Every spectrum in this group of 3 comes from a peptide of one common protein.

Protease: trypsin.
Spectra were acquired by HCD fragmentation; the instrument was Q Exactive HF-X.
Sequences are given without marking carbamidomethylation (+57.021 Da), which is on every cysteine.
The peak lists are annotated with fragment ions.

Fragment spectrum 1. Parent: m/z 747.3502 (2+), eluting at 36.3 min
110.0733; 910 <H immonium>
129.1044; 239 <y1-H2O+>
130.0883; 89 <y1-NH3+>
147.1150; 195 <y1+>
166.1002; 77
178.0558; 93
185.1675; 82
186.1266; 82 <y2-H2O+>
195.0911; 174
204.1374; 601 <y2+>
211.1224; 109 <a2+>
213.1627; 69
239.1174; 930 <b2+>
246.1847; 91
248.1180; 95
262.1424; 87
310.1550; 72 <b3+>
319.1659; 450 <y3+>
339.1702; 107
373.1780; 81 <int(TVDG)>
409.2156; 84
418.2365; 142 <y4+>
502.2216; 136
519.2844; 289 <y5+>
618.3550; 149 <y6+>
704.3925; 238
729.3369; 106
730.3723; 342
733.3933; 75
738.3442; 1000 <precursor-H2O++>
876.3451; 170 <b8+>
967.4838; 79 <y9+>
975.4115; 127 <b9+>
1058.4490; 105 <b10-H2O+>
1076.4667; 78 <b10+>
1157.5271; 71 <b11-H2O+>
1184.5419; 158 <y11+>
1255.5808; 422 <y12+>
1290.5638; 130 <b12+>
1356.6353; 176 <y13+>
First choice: HTAGCSFDVTVDGK (99%)

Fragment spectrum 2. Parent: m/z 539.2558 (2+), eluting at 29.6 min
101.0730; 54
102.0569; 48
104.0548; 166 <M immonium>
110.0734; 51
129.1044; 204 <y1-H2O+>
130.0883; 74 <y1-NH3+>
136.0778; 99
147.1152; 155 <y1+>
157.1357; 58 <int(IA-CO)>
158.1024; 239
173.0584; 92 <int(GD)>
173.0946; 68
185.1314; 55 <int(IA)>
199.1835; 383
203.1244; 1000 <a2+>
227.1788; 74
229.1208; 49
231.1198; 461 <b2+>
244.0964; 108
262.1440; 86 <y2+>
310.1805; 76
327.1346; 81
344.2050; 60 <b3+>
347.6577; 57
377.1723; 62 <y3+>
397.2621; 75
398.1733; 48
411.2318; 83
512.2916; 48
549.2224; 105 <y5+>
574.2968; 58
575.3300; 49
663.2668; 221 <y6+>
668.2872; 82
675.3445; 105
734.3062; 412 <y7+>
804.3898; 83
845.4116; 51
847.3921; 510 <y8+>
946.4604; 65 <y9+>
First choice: MVIANGDDDK (99%)

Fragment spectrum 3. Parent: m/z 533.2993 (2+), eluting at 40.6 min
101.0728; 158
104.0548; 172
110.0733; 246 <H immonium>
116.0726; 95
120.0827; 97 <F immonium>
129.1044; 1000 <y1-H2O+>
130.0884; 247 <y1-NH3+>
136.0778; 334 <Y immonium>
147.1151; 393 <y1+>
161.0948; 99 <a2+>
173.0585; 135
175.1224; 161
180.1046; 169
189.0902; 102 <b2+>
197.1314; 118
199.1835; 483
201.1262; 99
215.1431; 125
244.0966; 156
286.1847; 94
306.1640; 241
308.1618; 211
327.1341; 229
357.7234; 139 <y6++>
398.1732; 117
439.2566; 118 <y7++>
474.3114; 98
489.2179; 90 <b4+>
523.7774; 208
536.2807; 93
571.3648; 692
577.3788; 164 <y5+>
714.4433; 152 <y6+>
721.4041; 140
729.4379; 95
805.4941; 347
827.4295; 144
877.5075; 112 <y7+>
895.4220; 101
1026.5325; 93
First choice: STYHFIGIK (99%)

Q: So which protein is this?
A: UDP-N-acetylmuramate--L-alanine ligase (murC, A0A1D2KZZ0, Brochothrix thermosphacta).

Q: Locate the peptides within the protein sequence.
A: STYHFIGIK (2-10), MVIANGDDDK (199-208), HTAGCSFDVTVDGK (237-250).

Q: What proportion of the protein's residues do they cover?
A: Coverage = 33/435 residues = 8%.